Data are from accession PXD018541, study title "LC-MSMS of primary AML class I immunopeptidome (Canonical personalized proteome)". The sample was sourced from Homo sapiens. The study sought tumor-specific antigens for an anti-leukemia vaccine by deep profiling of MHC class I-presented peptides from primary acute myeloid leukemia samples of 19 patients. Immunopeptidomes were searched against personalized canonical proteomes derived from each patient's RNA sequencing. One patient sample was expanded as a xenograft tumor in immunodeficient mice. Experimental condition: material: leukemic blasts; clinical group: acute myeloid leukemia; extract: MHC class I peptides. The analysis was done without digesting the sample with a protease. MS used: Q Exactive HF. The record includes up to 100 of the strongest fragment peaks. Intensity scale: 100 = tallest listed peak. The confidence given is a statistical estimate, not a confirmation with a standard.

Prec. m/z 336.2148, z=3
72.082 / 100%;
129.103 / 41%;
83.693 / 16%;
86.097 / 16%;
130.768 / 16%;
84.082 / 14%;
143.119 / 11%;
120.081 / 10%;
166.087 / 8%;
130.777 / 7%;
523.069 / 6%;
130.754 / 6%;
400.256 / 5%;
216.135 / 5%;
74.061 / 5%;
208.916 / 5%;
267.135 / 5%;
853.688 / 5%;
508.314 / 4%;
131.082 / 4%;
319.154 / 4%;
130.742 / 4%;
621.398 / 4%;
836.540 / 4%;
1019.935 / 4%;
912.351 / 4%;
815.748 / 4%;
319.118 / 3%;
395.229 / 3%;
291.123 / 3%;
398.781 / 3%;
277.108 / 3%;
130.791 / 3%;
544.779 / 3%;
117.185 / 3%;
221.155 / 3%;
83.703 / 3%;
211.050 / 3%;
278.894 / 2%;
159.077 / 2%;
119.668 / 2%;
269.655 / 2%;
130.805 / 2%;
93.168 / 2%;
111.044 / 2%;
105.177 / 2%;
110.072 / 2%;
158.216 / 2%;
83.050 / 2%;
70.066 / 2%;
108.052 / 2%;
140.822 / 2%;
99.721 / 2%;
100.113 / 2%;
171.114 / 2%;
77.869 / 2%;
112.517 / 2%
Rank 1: VASKILKTF
P(correct): 0.99
Chemical formula: C48H83N11O12
Intensity explained: 53%
Bond coverage: 6 of 8
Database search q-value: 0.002
Species: Homo sapiens
Order not shown by the fragments: V1-A2, S3-K4
Interpreted peaks:
166.087  y1
267.135  y2
395.229  y3
508.314  y4
621.398  y5
836.540  y7
171.114  b2
143.119  a2
131.082  internal-AS-CO
159.077  internal-AS
216.135  internal-SK
400.256  internal-ASKI
72.082  immonium V
74.061  immonium T
84.082  immonium K-NH3
86.097  immonium L/I
120.081  immonium F